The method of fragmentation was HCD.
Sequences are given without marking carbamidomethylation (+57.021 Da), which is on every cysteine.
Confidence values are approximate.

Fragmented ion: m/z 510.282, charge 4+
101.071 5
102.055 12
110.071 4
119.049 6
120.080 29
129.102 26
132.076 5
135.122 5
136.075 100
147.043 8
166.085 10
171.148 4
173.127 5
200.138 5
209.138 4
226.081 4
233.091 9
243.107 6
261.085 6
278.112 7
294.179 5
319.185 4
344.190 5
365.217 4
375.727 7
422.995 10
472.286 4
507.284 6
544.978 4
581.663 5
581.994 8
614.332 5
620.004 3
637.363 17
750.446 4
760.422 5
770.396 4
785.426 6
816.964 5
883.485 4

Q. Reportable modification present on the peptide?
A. No.

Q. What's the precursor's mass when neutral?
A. 2037.099 Da, calculated as (m/z − 1.00728) × 4.

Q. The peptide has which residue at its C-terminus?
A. It is phenylalanine (F).

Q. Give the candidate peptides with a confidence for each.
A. YNQLLRIEEELGSKAKF
Confidence: 0.99

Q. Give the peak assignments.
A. 101.071 imm Q, 102.055 imm E, 120.080 imm F, 136.075 imm Y, 166.085 y1, 200.138 int. KA, 243.107 int. NQ, 261.085 b2-NH3, 278.112 b2, 294.179 y2, 319.185 y6++, 344.190 int. GSKA, 365.217 y3, 375.727 y7++, 507.284 y13+++, 544.978 y14+++, 614.332 b5-H2O, 637.363 y6, 750.446 y7, 760.422 y13++, 816.964 y14++

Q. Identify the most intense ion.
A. The signal at m/z 136.075 corresponds to imm Y, namely the immonium ion of tyrosine.

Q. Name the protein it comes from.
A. Alpha-enolase (ENO1, P06733), residues 407 to 423.